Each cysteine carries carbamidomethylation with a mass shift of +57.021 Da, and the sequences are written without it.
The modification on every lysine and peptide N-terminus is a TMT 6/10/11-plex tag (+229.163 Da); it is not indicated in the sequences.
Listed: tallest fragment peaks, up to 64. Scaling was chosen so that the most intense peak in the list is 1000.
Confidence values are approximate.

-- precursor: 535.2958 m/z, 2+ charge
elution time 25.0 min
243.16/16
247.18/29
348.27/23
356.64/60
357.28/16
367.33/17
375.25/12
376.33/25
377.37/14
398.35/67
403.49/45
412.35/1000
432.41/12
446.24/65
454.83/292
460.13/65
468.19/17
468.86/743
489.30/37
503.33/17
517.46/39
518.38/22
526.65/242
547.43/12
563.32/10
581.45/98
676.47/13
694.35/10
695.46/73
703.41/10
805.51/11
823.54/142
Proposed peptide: HTLNQID
How sure: very high, 99%
PTMs: only the fixed ones; Chemical formula: C43[13C]4H77N12[15N]O15; Calculated mass: 1068.5767 Da; Error: +0.4 ppm; Backbone bonds with an ion: 4 of 6; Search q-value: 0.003; Peptide ends: one end was not made by the enzyme; Order not shown by the fragments: H1-L3
Peak annotations:
243.16/16 [?]
247.18/29 [y2]
348.27/23 [b4²⁺]
356.64/60 [?]
357.28/16 [?]
367.33/17 [?]
375.25/12 [y3]
376.33/25 [?]
377.37/14 [?]
398.35/67 [?]
403.49/45 [?]
412.35/1000 [b5²⁺]
432.41/12 [?]
446.24/65 [?]
454.83/292 [?]
460.13/65 [?]
468.19/17 [?]
468.86/743 [b6²⁺]
489.30/37 [y4]
503.33/17 [?]
517.46/39 [?]
518.38/22 [?]
526.65/242 [precursor-H2O²⁺]
547.43/12 [?]
563.32/10 [?]
581.45/98 [b3]
676.47/13 [?]
694.35/10 [?]
695.46/73 [b4]
703.41/10 [?]
805.51/11 [?]
823.54/142 [b5]

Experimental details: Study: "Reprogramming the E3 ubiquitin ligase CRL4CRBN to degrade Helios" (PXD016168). Biological source: Homo sapiens. Protease: trypsin. Run on Orbitrap Fusion Lumos, fragmented with CID. Fragment m/z values are accurate only to about 0.5.